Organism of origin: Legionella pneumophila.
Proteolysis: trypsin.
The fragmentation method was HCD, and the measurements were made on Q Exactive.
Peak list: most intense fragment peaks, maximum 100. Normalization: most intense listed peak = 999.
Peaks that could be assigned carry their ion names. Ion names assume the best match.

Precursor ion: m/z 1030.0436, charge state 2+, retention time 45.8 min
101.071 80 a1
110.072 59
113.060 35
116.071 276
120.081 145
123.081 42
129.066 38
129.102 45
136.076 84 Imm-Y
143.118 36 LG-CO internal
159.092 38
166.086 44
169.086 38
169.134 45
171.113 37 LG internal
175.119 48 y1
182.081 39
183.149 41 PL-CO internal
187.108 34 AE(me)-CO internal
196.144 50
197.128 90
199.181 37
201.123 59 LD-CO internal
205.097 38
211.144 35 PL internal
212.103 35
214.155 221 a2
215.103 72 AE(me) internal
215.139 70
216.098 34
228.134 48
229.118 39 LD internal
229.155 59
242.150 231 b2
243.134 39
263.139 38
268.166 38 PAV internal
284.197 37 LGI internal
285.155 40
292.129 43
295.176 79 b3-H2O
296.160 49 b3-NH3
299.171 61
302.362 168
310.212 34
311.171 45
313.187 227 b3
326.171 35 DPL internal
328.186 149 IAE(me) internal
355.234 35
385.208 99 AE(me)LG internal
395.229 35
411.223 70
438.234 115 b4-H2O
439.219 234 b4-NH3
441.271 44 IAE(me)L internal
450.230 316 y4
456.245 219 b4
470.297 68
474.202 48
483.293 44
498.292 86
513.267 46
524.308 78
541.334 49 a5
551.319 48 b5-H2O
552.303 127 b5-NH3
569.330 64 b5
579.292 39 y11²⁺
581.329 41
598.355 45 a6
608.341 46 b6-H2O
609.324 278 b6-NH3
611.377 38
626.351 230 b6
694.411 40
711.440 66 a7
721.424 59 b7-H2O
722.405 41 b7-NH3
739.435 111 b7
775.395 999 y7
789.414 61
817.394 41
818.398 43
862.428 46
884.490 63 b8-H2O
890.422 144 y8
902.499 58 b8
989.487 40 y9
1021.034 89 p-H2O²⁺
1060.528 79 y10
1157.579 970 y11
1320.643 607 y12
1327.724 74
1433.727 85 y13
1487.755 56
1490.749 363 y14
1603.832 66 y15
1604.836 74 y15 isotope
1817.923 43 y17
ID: QIAE(me)LGIYPAVDPLDSTSR
Reliability: good, 90%
Elemental formula: C91H147N23O31; Calculated mass: 2058.0633 Da; Mass error: +4.5 ppm; Explained intensity: 74%; Backbone bonds with an ion: 13 of 18; Species: Legionella pneumophila; Order not shown by the fragments: Q1-I2, P13-D15, S16-S18